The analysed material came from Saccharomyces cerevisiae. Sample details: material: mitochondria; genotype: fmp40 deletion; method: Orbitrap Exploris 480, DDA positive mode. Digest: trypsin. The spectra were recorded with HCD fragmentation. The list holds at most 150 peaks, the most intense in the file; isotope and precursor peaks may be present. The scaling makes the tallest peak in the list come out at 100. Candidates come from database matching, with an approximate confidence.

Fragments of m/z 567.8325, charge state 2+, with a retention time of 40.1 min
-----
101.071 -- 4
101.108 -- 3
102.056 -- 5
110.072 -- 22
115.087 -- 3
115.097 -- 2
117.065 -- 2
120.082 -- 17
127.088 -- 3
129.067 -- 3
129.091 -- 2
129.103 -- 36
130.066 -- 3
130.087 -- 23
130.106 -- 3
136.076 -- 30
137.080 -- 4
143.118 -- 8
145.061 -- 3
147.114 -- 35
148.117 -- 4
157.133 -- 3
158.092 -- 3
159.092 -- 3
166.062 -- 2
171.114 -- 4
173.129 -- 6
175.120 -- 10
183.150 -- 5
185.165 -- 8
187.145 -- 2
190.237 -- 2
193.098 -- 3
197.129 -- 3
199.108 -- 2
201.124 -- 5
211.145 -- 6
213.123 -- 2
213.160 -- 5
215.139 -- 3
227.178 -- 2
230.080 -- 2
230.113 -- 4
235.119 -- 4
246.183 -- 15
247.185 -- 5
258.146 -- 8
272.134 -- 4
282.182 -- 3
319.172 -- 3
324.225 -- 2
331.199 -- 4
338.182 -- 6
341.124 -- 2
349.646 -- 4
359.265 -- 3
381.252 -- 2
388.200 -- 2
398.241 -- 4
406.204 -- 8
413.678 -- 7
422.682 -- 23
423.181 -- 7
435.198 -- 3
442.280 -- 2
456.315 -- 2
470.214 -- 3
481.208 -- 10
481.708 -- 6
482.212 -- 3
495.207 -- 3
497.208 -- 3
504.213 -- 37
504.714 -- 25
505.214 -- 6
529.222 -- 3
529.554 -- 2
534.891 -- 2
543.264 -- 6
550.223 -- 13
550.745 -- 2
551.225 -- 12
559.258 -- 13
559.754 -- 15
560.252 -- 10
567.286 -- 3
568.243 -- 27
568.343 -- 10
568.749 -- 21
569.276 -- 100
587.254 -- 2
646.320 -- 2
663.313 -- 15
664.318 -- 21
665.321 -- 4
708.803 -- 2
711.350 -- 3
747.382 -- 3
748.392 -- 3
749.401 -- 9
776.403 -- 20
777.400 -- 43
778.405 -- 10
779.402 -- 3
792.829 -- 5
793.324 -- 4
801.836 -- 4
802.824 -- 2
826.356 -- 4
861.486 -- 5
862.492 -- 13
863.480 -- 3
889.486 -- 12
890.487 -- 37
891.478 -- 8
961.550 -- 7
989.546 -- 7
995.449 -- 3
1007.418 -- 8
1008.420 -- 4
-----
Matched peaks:
ion	m/z
y1-H2O	129.103
y1	147.114
immonium Y	136.076
y1-NH3	130.087
b6	776.403
y2	246.183
b5	663.313
b4	550.223
b7	889.486
y2 iso1	247.185
a7	861.486
immonium Y iso1	137.080
y1 iso1	148.117
y1-H2O iso1	130.106
y3	359.265
b3	435.198
immonium K	101.108
Sequences that fit:
1) RYDDLILVK [firm, 99%]
Modifications: none
Chemical formula: C52H87N13O15
Calculated mass: 1133.6445 Da
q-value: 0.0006
Taxon: Saccharomyces cerevisiae